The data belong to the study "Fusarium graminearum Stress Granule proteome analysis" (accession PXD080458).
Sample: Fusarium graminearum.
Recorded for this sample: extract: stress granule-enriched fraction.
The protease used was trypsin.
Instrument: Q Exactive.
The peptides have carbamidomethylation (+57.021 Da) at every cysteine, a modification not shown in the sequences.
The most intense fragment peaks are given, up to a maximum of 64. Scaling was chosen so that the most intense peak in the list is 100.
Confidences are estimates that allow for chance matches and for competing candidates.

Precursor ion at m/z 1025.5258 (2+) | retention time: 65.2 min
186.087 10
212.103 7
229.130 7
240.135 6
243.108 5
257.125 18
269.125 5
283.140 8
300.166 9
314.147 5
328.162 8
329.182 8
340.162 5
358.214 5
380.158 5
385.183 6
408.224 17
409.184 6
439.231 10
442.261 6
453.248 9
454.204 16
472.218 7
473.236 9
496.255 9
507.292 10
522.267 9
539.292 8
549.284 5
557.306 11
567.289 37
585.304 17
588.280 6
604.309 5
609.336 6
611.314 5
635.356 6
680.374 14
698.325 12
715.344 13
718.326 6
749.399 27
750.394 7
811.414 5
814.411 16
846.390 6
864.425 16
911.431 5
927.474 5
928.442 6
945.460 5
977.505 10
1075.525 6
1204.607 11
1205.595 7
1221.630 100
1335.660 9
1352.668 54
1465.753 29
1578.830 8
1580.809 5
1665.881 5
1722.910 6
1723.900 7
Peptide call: AGGAAGSLIMPFLDNQVNFK - secure, 99%
Modified residues: none
Calculated monoisotopic mass: 2049.0353 Da
Bond coverage: 14 of 19
Observed mass: 2049.037 Da
Stretches of unproven order: A1-G3, P11-F12, N18-K20
Annotated peaks: 186.087: b3, 229.130: a4, 243.108: int(NQ), 257.125: b4, 300.166: a5, 328.162: b5, 329.182: int(AGSL), 358.214: int(LIM), 385.183: b6, 408.224: y3, 454.204: b7-H2O, 472.218: b7, 507.292: y4, 557.306: a8, 567.289: b8-H2O, 585.304: b8, 611.314: y10++, 635.356: y5, 680.374: b9-H2O, 715.344: int(PFLDNQ), 749.399: y6, 811.414: b10-H2O, 864.425: y7, 977.505: y8, 1204.607: y10-NH3, 1221.630: y10, 1335.660: y11-NH3, 1352.668: y11, 1465.753: y12, 1578.830: y13, 1665.881: y14, 1722.910: y15, 1723.900: y15 isotope